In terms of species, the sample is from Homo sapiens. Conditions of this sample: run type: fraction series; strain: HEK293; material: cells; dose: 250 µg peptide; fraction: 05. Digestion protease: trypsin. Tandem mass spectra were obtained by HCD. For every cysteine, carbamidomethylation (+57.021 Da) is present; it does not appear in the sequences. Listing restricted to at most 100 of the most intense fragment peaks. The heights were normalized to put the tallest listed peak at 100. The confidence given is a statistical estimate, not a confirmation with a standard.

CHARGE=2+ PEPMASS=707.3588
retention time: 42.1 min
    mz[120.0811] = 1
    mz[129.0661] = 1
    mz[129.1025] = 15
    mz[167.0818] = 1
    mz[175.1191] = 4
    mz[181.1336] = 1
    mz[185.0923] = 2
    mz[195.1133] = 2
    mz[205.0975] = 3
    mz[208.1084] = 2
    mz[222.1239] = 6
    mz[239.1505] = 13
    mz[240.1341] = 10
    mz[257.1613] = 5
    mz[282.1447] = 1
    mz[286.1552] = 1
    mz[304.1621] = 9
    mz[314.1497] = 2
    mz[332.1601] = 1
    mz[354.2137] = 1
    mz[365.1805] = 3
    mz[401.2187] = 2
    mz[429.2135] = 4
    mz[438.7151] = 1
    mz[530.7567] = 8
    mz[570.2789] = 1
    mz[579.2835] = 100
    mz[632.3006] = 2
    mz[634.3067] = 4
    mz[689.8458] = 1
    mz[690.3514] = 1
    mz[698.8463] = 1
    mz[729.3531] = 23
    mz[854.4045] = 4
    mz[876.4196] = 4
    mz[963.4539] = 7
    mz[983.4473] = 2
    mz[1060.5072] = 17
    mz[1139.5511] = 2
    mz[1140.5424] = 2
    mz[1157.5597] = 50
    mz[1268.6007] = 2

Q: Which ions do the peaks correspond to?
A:
ion	m/z
y(1)	175.1191
y(2)	304.1621
y(6)	632.3006
y(7)	729.3531
y(7)(2+)	365.1805
y(8)	876.4196
y(8)(2+)	438.7151
y(9)	963.4539
y(10)	1060.5072
y(10)(2+)	530.7567
y(11)	1157.5597
y(11)(2+)	579.2835
b(2)	257.1613
b(3)	354.2137
y(11)-H2O	1139.5511
y(11)-NH3	1140.5424
y(11)-H2O(2+)	570.2789
y(12)-NH3	1268.6007
y(12)-H2O(2+)	634.3067
b(2)-H2O	239.1505
b(2)-NH3	240.1341
p-NH3(2+)	698.8463
internal-GA	129.0661
internal-PS-H2O	167.0818
internal-PS	185.0923
internal-PP	195.1133
internal-PPS	282.1447
internal-PSF-H2O	314.1497
internal-PSF	332.1601
internal-PPSF	429.2135
imm F	120.0811

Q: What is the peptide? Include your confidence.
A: KQPPSFPGAAEER
Estimated confidence: very high